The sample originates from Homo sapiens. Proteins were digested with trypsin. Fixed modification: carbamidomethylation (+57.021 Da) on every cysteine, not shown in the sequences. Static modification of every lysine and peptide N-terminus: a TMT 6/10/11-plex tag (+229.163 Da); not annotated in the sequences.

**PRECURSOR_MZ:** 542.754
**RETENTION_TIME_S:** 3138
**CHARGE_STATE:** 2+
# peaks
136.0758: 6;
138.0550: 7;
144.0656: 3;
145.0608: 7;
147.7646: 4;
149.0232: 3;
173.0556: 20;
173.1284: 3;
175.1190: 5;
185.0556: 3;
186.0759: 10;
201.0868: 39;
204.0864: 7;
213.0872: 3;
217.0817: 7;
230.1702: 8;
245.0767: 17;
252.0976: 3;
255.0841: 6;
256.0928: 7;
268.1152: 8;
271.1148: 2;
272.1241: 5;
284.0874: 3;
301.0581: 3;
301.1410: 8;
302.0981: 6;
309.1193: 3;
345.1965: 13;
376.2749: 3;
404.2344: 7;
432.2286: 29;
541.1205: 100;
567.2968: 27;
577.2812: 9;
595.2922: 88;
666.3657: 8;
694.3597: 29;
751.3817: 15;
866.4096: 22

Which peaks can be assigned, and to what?
m/z 136.0758: Imm-Y
m/z 145.0608: internal GD-CO
m/z 173.0556: internal GD
m/z 201.0868: y(2)-H2O
m/z 217.0817: internal DE-CO
m/z 230.1702: whole tag
m/z 245.0767: internal DE
m/z 272.1241: internal VGD
m/z 284.0874: internal GDE-H2O
m/z 302.0981: internal GDE
m/z 345.1965: b(1)
m/z 404.2344: a(2)
m/z 432.2286: b(2)
m/z 567.2968: a(3)
m/z 577.2812: b(3)-H2O
m/z 595.2922: b(3)
m/z 666.3657: a(4)
m/z 694.3597: b(4)
m/z 751.3817: b(5)
m/z 866.4096: b(6)

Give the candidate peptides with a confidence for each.
DSYVGDEA
Estimated confidence: 0.98
Runners-up: -

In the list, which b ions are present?
b1, b2, b3, b4, b5 and b6.